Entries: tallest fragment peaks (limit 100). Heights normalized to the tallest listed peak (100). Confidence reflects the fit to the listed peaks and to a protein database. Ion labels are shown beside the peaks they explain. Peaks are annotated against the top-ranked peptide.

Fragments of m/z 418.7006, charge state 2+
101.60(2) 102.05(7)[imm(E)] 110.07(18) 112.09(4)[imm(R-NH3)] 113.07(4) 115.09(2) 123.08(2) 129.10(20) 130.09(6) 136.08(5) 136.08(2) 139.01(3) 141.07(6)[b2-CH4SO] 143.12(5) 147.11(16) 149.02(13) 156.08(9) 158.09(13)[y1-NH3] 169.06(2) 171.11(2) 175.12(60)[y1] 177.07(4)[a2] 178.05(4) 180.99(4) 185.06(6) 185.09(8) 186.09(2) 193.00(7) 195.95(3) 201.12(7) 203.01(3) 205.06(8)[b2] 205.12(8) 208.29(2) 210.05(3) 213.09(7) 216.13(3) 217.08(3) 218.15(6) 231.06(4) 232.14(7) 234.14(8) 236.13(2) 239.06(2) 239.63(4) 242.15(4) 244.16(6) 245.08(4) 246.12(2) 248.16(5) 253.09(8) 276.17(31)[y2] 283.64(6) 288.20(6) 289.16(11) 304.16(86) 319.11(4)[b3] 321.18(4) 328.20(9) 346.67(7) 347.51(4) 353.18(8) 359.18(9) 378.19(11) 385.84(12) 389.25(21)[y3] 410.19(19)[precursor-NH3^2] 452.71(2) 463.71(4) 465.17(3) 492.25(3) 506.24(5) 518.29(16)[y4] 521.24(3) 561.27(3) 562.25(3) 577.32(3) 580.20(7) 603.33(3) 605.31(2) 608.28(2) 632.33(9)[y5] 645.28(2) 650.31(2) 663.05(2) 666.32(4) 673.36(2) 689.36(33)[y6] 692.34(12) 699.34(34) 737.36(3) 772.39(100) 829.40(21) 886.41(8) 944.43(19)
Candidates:
- M(ox)GNEITR, 99%
PTMs: oxidation on M1 | Share of listed intensity explained: 26% | Bonds covered: 6 of 6 | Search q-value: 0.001

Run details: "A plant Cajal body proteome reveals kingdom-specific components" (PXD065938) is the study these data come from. Species sampled: Nicotiana benthamiana. Sample conditions: material: leaf nuclear fractions and isolated Cajal bodies; extract: fluorescence-activated sorted nuclei and particles, crosslink reversed; method: label-free, Orbitrap Exploris 480, top20 HCD; pooled peak list. Digestion: trypsin. Processing: isotope clusters collapsed and converted to charge 1; other peaks left as measured.